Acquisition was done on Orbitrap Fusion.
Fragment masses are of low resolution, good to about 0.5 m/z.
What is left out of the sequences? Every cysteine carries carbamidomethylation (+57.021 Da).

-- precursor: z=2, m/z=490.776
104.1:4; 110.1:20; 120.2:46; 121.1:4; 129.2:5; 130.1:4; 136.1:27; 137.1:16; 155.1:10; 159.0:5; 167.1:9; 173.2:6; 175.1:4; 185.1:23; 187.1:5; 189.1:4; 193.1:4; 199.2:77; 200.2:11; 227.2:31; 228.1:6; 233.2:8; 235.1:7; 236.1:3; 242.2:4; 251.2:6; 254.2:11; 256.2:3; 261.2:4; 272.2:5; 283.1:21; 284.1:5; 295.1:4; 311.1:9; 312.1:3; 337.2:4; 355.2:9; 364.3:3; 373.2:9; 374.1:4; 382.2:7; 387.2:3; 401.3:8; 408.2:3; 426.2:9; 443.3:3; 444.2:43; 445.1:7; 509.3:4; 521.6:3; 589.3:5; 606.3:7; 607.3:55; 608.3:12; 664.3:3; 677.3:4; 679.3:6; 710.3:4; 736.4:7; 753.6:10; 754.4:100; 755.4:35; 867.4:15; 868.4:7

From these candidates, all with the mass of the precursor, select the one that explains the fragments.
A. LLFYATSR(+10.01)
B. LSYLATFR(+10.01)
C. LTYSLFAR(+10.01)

A
Matched b and y ions: 9 for A, 3 for B and 3 for C.

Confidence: 99%
Interpreted peaks: imm(F) 120.2 | imm(Y) 136.1 | y1-H2O 167.1 | y1 185.1 | a2 199.2 | b2 227.2 | y2-H2O 254.2 | y2 272.2 | y3-H2O 355.2 | y3 373.2 | y4-H2O 426.2 | y4 444.2 | y4 iso1 445.1 | a4 509.3 | y5-H2O 589.3 | y5 607.3 | y6-H2O 736.4 | y6 754.4 | y6 iso1 755.4 | y7 867.4 | y7 iso1 868.4